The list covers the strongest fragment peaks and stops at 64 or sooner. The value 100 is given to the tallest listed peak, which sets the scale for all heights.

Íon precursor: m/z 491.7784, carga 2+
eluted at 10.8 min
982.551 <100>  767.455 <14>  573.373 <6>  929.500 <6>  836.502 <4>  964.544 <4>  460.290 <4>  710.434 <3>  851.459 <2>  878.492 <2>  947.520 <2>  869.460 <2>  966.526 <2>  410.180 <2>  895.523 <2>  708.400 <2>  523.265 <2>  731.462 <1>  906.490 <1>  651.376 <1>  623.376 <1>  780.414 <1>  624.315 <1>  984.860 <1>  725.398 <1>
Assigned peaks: precursor+ at 982.551 | y7+ at 767.455 | y5+ at 573.373 | y4+ at 460.290 | y6+ at 710.434 | b8+ at 851.459 | y8-NH3+ at 878.492 | b4+ at 410.180 | y8+ at 895.523 | b5+ at 523.265 | b7+ at 780.414 | b6+ at 624.315
Top candidate: SQGHLTRAI (very high, 99%)
Modified residues: none | Formula: C41H71N15O13 | Calculated mass: 981.5356 Da | Error: +6.8 ppm | Bonds covered: 8 of 8 | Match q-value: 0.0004 | From protein: Double-stranded RNA-specific adenosine deaminase (ADAR, P55265) | Location: 1072-1080 | Taxon: Homo sapiens | Precursor neutral mass: 981.542 Da | Order taken from the database: none

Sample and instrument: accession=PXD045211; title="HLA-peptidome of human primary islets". Species sampled: Homo sapiens. Sample details: material: pancreatic islets; clinical group: non-diabetic donor; treatment: none (untreated); extract: HLA class I-bound peptides (W6/32 immunoprecipitation). The experiment did not involve protease digestion of the sample. Mass spectrometer used: timsTOF SCP.